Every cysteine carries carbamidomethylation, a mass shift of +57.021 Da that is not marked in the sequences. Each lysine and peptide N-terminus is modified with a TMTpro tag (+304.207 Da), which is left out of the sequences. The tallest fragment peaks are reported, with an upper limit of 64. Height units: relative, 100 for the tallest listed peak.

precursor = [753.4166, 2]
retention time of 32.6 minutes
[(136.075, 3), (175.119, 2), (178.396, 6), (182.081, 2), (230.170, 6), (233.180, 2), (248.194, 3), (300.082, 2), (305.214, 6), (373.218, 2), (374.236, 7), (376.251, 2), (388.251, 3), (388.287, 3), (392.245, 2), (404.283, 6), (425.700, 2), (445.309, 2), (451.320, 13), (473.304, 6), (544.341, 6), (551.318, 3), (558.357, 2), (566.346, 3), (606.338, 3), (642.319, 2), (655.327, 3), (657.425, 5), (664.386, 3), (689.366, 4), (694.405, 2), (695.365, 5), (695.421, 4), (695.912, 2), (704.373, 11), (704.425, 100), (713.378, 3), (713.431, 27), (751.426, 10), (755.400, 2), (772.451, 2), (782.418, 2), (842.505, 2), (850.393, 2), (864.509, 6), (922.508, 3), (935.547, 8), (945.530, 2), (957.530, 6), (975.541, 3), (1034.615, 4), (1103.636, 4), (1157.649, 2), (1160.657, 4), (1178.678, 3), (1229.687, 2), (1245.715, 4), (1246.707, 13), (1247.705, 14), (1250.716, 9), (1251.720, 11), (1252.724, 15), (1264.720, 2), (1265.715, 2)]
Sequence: S[+79.9663]VALGQDK, 0.99
Modified residues: phosphorylation on S1
Elemental formula: C50[13C]14H111N12[15N]4O22P
Calculated monoisotopic mass: 1504.8148 Da
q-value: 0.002
Protein: Centrosomal protein of 97 kDa (CEP97, Q8IW35)
Residues: 545-552
Measured neutral mass: 1504.819 Da
Residues the ladder does not order: none
Peaks accounted for: 704.425: prec-H3PO4^2 | 451.320: y1 | 751.426: y4 | 935.547: y6 | 305.214: whole tag | 957.530: b7-H3PO4 | 864.509: y5 | 473.304: b2-H3PO4 | 544.341: b3-H3PO4 | 657.425: b4-H3PO4 | 1034.615: y7 | 566.346: y2 | 842.505: b6-H3PO4 | 694.405: y3 | 642.319: b3 | 755.400: b4

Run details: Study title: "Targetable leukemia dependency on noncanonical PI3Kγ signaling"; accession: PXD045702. Taxonomy: Homo sapiens. Recorded for this sample: extract: phosphopeptide enrichment (Fe-NTA). Proteins were subjected to digestion with trypsin. The measurements used Orbitrap Fusion Lumos as the mass spectrometer and HCD for fragmentation.